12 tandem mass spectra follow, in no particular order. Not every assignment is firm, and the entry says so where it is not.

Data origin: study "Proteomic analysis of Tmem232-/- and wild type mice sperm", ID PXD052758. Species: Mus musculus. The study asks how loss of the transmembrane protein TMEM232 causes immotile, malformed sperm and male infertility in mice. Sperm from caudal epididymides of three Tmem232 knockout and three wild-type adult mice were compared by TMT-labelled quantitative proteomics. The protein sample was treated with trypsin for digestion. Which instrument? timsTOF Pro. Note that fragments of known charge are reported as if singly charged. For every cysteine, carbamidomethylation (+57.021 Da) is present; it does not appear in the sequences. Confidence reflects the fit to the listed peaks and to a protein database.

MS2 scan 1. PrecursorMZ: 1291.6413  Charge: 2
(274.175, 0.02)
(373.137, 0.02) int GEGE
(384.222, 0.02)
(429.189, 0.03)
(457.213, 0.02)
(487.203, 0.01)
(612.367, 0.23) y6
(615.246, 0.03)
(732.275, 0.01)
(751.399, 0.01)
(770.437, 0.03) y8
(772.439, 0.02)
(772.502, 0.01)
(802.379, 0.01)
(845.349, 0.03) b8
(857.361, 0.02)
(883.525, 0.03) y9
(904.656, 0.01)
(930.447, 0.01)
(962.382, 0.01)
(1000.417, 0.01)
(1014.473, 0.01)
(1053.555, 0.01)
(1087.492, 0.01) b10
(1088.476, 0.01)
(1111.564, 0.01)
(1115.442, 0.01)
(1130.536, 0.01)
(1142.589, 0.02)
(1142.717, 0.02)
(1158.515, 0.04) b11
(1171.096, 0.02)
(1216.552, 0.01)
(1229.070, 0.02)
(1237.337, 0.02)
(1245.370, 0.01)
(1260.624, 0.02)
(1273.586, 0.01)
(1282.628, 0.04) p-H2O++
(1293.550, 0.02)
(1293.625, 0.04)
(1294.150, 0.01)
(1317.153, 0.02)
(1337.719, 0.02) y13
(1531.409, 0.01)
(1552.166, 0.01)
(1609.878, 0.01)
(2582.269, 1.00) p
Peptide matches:
* ELGEGEETELASPEDLLSAPPALSK [high, 90%]
Modifications: none
Formula: C111H180N26O44
Theoretical neutral mass: 2581.2647 Da
Species: Mus musculus

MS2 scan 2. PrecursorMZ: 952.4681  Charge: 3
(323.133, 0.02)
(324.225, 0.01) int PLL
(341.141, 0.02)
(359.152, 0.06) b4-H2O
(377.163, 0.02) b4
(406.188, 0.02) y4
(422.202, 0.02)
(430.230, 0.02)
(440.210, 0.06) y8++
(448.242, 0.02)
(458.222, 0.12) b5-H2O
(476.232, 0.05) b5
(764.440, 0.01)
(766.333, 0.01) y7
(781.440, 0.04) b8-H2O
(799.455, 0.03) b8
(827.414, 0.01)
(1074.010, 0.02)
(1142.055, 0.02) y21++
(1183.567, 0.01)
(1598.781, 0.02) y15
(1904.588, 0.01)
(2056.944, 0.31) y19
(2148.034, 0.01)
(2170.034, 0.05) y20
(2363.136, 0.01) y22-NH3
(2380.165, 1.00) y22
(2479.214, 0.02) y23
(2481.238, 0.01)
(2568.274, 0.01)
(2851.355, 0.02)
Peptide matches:
* STTSVPLLPNSCPLDVSHAICSIGDSK [high, 90%]
Modifications: only the fixed ones
Formula: C120H199N33O43S2
Theoretical neutral mass: 2854.3841 Da
Species: Mus musculus

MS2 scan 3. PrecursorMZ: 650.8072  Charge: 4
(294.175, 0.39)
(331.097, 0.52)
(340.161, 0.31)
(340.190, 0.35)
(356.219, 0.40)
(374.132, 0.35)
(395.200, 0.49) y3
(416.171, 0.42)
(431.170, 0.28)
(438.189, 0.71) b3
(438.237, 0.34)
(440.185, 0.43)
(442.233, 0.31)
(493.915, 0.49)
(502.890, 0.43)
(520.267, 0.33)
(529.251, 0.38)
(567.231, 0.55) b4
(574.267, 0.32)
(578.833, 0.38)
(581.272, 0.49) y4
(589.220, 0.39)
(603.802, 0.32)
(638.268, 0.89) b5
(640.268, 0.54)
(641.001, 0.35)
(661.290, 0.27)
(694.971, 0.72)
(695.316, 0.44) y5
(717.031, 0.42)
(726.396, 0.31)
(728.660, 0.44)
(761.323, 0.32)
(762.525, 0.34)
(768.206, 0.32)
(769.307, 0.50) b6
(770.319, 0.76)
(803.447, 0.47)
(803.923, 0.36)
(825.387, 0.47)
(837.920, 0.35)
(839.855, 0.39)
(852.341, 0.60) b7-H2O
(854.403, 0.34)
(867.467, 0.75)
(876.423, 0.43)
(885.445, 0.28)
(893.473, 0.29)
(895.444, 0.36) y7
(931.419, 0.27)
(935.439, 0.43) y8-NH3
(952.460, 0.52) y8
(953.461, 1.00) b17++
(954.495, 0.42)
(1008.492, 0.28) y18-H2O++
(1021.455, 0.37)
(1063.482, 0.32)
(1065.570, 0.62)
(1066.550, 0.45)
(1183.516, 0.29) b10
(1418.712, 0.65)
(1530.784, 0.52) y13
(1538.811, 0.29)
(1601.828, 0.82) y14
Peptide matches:
* HNWEAMTEAIQSHIGSLNWGYR [very high, 99%]
Modifications: none
Formula: C115H166N34O34S
Theoretical neutral mass: 2599.2026 Da
Species: Mus musculus

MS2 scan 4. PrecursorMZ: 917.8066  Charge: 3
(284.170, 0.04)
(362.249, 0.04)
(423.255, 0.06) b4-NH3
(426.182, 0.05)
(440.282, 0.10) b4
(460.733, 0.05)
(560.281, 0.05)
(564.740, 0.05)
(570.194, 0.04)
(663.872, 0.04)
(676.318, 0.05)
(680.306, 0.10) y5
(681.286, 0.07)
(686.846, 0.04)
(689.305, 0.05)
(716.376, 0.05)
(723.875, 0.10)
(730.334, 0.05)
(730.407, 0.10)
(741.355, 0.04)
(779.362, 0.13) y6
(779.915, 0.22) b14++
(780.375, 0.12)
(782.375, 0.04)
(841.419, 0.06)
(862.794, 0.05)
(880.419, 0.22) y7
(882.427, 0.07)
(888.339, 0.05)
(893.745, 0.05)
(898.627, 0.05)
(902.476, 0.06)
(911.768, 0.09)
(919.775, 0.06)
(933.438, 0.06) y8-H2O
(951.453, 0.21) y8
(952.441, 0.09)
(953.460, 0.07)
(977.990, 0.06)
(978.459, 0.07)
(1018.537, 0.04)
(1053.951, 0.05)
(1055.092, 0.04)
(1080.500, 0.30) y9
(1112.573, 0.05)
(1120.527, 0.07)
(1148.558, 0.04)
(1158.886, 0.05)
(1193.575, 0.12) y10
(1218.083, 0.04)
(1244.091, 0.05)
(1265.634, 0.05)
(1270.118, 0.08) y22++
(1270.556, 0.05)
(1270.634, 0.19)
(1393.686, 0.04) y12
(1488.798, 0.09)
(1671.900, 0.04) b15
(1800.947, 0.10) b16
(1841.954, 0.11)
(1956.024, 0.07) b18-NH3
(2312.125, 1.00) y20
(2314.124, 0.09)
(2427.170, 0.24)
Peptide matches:
* IVLNPPRPDVQEEAIEATVEDFNR [high, 90%]
Modifications: none
Formula: C120H191N33O41
Theoretical neutral mass: 2750.3875 Da

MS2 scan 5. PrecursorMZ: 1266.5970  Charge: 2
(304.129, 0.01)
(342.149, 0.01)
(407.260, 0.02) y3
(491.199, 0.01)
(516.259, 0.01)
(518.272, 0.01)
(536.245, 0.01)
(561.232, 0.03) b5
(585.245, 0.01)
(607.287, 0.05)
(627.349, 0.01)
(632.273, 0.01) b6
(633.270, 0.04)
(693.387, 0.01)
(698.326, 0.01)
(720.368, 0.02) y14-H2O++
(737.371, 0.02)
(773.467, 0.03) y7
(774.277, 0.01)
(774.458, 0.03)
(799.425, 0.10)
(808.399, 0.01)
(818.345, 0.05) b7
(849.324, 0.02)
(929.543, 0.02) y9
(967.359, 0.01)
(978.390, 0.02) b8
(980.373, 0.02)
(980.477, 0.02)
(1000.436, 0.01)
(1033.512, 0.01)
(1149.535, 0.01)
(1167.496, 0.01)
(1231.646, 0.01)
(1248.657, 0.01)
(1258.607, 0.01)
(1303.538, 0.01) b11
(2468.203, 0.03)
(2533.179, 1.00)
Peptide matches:
* TCEVAAWCPVENDAGVPTPAFLK [high, 90%]
Modifications: only the fixed ones
Formula: C112H170N28O35S2
Theoretical neutral mass: 2531.1825 Da
Species: Mus musculus

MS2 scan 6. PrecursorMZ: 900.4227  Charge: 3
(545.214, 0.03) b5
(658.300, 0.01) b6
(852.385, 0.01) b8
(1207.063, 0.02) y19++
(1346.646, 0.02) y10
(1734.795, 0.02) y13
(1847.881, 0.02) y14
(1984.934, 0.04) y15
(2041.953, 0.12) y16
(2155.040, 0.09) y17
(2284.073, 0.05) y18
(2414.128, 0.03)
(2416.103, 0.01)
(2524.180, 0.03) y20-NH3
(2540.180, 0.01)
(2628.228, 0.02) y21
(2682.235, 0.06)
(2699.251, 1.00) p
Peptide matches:
* ASQEEIGHLQMEQCELLEDQRR [high, 90%]
Modifications: only the fixed ones
Formula: C109H179N35O41S2
Theoretical neutral mass: 2698.2439 Da
Species: Mus musculus

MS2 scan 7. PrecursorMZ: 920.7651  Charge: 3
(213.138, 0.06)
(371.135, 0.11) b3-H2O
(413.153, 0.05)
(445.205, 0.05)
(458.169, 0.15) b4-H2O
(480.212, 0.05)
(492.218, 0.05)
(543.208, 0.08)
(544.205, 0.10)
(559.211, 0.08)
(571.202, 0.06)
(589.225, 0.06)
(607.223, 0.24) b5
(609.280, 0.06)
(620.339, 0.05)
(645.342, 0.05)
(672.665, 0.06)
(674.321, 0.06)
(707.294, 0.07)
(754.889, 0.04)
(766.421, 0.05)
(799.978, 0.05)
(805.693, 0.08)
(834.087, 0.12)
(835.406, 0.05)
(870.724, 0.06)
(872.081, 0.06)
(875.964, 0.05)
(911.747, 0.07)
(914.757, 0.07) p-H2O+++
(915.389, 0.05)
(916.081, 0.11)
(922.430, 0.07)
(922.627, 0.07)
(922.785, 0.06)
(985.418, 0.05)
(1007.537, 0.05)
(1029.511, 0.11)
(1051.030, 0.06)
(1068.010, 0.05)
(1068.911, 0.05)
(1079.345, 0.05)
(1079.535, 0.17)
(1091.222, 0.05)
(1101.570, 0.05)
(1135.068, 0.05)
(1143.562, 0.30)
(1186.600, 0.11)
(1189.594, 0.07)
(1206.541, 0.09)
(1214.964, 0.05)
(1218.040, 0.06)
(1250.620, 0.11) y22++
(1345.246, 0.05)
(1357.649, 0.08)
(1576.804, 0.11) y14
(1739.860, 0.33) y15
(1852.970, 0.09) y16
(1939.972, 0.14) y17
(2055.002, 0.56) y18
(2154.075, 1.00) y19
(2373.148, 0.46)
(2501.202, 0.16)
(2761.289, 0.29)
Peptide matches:
* EMQSMVDSIYADLSHSNLYQSLTK [high, 90%]
Modifications: none
Formula: C118H186N30O42S2
Theoretical neutral mass: 2759.2782 Da
Species: Mus musculus

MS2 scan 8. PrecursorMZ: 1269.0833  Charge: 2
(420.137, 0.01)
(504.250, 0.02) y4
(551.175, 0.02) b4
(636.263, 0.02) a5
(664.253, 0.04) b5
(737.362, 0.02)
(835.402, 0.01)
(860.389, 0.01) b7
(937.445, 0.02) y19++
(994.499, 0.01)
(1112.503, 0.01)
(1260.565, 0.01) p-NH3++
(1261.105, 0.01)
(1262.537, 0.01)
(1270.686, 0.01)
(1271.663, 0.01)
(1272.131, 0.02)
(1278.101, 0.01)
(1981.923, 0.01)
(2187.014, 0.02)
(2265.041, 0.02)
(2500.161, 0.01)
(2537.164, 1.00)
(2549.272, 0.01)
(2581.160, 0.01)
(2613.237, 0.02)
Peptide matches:
* MCCVLPVGAADPAGDFLTASNQSR [low, 60%]

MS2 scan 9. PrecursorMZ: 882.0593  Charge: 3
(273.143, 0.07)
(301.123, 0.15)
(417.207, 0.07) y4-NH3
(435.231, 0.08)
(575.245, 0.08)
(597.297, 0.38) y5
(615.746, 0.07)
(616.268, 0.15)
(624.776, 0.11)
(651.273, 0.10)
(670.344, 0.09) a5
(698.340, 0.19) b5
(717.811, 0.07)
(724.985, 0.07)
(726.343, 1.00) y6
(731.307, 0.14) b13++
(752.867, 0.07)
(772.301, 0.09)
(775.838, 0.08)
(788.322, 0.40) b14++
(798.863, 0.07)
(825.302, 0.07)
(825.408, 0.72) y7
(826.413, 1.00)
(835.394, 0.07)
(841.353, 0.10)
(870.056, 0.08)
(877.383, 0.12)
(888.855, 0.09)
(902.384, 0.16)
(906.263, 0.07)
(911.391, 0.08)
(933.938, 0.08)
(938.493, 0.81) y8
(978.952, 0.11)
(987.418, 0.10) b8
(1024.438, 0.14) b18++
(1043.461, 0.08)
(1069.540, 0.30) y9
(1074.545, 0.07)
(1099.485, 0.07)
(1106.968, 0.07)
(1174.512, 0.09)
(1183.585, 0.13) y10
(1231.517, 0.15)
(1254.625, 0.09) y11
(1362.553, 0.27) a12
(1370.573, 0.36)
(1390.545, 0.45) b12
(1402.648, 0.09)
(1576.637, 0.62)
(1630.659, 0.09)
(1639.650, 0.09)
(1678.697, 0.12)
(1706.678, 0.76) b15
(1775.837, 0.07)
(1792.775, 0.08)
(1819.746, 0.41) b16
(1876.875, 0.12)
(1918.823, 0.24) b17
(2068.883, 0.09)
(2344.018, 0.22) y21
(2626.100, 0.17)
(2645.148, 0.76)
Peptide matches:
* YHFLHSSDGEGCANMLVEYSTAR [high, 90%]
Modifications: only the fixed ones
Formula: C113H166N32O38S2
Theoretical neutral mass: 2643.1482 Da
Species: Mus musculus

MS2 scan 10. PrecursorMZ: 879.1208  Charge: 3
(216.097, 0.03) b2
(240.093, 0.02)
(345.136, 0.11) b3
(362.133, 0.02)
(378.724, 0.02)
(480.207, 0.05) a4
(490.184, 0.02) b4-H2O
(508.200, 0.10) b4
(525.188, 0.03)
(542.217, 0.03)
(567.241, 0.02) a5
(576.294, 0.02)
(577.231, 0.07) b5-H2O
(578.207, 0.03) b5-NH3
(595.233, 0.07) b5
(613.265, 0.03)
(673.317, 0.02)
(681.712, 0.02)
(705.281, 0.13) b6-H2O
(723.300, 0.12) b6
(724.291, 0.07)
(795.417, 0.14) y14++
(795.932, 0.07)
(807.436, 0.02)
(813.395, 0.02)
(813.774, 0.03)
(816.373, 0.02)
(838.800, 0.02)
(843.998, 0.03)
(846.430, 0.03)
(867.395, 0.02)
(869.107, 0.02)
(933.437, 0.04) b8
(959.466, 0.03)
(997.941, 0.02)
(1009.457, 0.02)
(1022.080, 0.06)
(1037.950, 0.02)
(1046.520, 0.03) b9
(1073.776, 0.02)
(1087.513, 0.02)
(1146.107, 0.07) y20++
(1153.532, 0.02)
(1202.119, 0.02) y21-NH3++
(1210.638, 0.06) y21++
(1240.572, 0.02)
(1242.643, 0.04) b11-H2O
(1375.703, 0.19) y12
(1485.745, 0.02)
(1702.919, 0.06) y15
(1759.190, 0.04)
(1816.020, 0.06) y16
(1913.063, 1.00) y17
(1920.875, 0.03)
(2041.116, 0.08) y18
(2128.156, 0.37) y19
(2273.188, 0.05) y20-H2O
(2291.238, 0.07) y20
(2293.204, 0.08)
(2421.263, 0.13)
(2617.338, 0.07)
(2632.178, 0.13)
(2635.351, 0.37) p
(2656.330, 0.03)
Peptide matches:
* SQEYSQPLLTIPEDGLNRPPPQR [high, 90%]
Modifications: none
Formula: C115H183N33O38
Theoretical neutral mass: 2634.3402 Da
Species: Mus musculus

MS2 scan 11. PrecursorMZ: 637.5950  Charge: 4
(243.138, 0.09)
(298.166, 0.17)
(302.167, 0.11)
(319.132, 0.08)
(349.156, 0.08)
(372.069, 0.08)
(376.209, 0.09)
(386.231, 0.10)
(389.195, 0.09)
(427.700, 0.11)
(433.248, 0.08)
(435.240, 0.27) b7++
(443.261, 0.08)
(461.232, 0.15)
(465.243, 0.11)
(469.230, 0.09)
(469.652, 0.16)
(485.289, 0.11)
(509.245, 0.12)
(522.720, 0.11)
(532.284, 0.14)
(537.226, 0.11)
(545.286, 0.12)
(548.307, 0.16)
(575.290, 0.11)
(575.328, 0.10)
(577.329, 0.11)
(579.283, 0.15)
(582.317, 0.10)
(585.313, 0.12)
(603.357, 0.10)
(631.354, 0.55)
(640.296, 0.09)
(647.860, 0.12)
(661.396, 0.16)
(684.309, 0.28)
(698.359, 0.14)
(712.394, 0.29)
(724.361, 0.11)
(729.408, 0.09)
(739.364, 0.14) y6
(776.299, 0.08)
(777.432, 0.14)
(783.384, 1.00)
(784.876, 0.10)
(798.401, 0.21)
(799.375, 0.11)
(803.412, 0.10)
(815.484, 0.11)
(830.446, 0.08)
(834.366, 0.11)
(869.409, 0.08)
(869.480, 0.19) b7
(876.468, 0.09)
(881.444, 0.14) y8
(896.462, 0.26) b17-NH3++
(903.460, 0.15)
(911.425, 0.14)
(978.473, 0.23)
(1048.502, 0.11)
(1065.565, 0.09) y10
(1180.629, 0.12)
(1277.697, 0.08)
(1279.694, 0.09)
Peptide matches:
* EHITKIFEQSVLGALAADRPHSK [low, 60%]

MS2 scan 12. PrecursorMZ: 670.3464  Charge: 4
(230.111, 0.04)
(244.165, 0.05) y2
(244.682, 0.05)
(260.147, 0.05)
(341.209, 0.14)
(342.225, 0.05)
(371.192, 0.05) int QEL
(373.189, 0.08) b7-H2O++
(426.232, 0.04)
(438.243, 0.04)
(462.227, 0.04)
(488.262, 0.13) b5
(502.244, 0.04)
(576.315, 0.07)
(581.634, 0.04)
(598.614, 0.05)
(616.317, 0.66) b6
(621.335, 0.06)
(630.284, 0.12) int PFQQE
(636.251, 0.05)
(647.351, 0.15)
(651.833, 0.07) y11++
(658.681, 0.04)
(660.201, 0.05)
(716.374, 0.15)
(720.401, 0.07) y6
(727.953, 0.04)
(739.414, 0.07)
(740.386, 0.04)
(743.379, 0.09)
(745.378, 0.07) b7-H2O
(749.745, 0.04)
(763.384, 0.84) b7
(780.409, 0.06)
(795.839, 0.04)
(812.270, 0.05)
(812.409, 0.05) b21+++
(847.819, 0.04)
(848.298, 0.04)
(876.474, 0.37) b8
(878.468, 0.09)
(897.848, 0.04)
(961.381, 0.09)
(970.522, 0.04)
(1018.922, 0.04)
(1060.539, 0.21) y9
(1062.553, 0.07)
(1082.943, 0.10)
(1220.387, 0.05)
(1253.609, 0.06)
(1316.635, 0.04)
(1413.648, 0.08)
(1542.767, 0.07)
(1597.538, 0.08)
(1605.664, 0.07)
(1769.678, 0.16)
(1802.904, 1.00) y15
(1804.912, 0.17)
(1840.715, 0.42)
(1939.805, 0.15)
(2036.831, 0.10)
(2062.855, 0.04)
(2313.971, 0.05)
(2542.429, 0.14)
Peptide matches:
* HPPGVQFIPFQQELPDQHLEPPK [high, 90%]
Modifications: none
Formula: C125H184N32O34
Theoretical neutral mass: 2677.3653 Da
Species: Mus musculus